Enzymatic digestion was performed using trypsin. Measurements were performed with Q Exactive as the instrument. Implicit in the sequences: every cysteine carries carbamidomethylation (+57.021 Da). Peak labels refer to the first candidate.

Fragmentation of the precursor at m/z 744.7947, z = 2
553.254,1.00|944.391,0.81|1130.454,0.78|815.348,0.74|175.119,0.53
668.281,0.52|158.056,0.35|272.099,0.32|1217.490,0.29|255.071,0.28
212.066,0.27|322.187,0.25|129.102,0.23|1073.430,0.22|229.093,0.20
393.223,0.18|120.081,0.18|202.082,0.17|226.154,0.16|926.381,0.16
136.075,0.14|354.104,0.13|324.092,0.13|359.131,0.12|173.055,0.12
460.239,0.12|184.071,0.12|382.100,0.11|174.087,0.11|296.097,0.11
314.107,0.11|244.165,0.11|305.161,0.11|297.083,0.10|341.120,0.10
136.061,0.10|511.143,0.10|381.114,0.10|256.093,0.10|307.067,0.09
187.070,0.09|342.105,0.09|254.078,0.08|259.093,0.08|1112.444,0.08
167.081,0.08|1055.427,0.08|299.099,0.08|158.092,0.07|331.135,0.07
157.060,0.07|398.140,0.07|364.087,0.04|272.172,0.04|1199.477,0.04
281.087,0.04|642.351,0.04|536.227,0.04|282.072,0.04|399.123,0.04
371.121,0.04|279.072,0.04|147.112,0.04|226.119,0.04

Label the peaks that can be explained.
175.119 y1 +R
322.187 y2 +F
393.223 y3 +A
553.254 y4 +C
668.281 y5 +D
815.348 y6 +F
944.391 y7 +E
1073.430 y8 +E
1130.454 y9 +G
1217.490 y10 +S
158.056 b1 +[+43.0058]-N
272.099 b2 +N
359.131 b3 +S
158.092 y1-NH3
305.161 y2-NH3
536.227 y4-NH3
926.381 y7-H2O
1055.427 y8-H2O
1112.444 y9-H2O
1199.477 y10-H2O
255.071 b2-NH3
341.120 b3-H2O
342.105 b3-NH3
398.140 b4-H2O
399.123 b4-NH3
331.135 a3
174.087 internal NS-CO
184.071 internal NS-H2O
187.070 internal GE
202.082 internal NS
259.093 internal EE
120.081 imm. F

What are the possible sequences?
[+43.0058]-NNSGEEFDCAFR (confidence 90%)

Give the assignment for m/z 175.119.
The m/z 175.119 peak is y1, meaning the last residue (R), charge 1+.

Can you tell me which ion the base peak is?
m/z 553.254 is y4: the last 4 residues (CAFR), charge 1+.

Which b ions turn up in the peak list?
b1, b2 and b3.

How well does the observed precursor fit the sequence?
The calculated m/z comes out at 744.7941, for an error of +0.9 ppm.